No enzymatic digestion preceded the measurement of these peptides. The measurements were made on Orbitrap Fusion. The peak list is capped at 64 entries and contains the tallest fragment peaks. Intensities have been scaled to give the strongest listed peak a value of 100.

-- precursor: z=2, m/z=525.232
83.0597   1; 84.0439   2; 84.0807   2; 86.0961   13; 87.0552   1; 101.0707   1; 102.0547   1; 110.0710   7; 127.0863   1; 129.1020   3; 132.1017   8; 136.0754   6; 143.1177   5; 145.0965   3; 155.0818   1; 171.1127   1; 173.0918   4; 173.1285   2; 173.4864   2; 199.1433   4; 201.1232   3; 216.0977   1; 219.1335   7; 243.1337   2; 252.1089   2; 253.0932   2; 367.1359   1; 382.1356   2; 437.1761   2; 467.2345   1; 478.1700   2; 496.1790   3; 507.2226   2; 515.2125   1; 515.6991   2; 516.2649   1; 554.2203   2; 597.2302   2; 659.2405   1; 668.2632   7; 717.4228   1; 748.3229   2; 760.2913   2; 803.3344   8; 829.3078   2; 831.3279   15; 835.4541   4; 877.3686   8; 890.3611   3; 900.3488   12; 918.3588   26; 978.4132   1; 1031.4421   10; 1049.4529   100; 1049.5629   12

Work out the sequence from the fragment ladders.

For precursor m/z 525.232 and charge 2+: neutral mass 1048.449 Da.

y ladder, read from the C-terminal end, beginning with water plus a proton (19.018):
y1 132.1017: +113.0839 = L/I
y2 219.1335: +87.0318 = S
y(n) 748.3229: +529.1894 = a gap, left open
y(n) 877.3686: +129.0457 = E
y(n) 978.4132: +101.0446 = T
Spacing between the final y ion and MH+: 71.04 = A

b series from the N-terminal end, starting value H+ (1.007):
b2 173.0918: +172.0845 = a gap (could be A + T, in either order)
b(n) 554.2203: +381.1285 = a gap, left open
b(n) 668.2632: +114.0429 = N
b(n) 831.3279: +163.0647 = Y
b(n) 918.3588: +87.0309 = S
Last b ion to whole peptide (MH+, less water): 113.09 = L/I

Given the precursor mass, the b ion at 554.2203 and the y ion at 748.3229 break bonds that are 252.08 apart: a gap (could be D + H, in either order)

Partial sequence: ATE<gap 252.08>NYSL. L is written for L/I.

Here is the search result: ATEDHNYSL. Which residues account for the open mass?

DH weighs 252.086, for the gap of 252.08.
The whole peptide comes to 1048.446 Da, against 1048.449 measured.

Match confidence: high, 99%
Ion assignments: 84.0439 (imm E-H2O), 86.0961 (imm L/I), 87.0552 (imm N), 102.0547 (imm E), 110.0710 (imm H), 132.1017 (y1+), 136.0754 (imm Y), 145.0965 (a2+), 155.0818 (b2-H2O+), 173.0918 (b2+), 201.1232 (y2-H2O+), 219.1335 (y2+), 367.1359 (internal-DHN), 382.1356 (internal-EDH), 496.1790 (internal-EDHN), 554.2203 (b5+), 668.2632 (b6+), 748.3229 (y6+), 803.3344 (a7+), 831.3279 (b7+), 877.3686 (y7+), 890.3611 (a8+), 900.3488 (b8-H2O+), 918.3588 (b8+), 978.4132 (y8+), 1049.4529 (prec+)